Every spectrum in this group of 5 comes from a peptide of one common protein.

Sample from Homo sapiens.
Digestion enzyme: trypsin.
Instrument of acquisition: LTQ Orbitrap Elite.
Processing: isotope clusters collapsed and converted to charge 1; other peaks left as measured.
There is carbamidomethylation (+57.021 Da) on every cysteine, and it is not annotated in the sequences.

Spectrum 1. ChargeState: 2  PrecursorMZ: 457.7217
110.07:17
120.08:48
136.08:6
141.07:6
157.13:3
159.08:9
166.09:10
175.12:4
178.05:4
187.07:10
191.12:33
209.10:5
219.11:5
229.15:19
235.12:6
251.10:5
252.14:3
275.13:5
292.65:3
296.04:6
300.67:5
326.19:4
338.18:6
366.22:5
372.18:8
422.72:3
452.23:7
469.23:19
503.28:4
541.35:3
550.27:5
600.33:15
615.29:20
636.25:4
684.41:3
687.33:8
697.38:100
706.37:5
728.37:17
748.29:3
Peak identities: 136.08 [Y immonium], 159.08 [a2], 175.12 [y1], 187.07 [b2], 338.18 [y2], 452.23 [y3], 615.29 [y4], 728.37 [y5]
Proposed peptide: GELYNYR
Confidence in the match: 0.99

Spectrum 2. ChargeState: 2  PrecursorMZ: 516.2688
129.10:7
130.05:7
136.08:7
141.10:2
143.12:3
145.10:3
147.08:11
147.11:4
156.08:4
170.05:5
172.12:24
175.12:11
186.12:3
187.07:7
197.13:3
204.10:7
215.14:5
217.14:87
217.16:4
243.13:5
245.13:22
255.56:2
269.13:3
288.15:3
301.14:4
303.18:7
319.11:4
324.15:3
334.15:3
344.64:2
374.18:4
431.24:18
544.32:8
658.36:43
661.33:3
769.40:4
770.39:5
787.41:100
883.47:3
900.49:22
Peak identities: 175.12 [y1], 215.14 [LE-28 internal], 217.14 [a2], 243.13 [LE internal], 245.13 [b2], 303.18 [y2], 374.18 [b3], 431.24 [y3], 544.32 [y4], 658.36 [y5], 769.40 [y6-18], 770.39 [y6-17], 787.41 [y6], 883.47 [y7-17], 900.49 [y7]
Proposed peptide: MLENLQQR
Confidence in the match: 0.99

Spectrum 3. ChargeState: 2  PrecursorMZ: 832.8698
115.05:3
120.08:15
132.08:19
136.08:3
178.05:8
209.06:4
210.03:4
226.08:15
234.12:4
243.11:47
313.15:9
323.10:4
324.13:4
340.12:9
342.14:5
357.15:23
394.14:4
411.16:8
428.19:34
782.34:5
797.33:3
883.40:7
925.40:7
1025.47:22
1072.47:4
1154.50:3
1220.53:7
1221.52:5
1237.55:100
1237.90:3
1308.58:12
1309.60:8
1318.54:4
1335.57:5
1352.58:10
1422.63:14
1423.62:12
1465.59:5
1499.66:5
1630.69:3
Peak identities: 120.08 [F immonium], 226.08 [b2-17], 243.11 [b2], 313.15 [y2], 340.12 [b3-17], 357.15 [b3], 411.16 [b4-17], 428.19 [b4], 782.34 [y6], 883.40 [b8], 1025.47 [y8], 1220.53 [b11-18], 1221.52 [b11-17], 1237.55 [y10], 1308.58 [y11], 1335.57 [b12-17], 1352.58 [b12], 1422.63 [y12], 1499.66 [b13]
Proposed peptide: NQNAPDSRPEENFF
Confidence in the match: 0.99

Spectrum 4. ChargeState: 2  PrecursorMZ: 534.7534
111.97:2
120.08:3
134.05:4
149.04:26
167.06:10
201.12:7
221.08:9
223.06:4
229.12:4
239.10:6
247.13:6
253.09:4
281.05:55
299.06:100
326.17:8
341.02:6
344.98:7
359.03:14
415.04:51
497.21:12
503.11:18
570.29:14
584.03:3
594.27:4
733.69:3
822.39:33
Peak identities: 120.08 [F immonium], 134.05 [y1], 229.12 [y2-18], 247.13 [y2], 253.09 [b2], 497.21 [b4], 594.27 [b5], 822.39 [b7]
Proposed peptide: DHPFPIDID
Confidence in the match: 0.99

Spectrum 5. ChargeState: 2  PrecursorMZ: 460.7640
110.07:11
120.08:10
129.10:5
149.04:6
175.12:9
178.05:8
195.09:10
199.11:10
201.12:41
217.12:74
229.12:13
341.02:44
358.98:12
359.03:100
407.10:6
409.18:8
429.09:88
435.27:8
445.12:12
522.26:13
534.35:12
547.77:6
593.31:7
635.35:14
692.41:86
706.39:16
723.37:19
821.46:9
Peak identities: 120.08 [F immonium], 175.12 [y1], 201.12 [a2], 229.12 [b2], 435.27 [y3], 534.35 [y4], 692.41 [y6], 821.46 [y7]
Proposed peptide: VESAVIFR
Confidence in the match: 0.99

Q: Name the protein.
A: Regulator of nonsense transcripts 2 (UPF2, Q9HAU5).

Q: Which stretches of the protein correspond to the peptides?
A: NQNAPDSRPEENFF (148-161), GELYNYR (876-882), VESAVIFR (884-891), DHPFPIDID (965-973), MLENLQQR (1121-1128).

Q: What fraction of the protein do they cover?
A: Covered residues: 46/1272 (4%).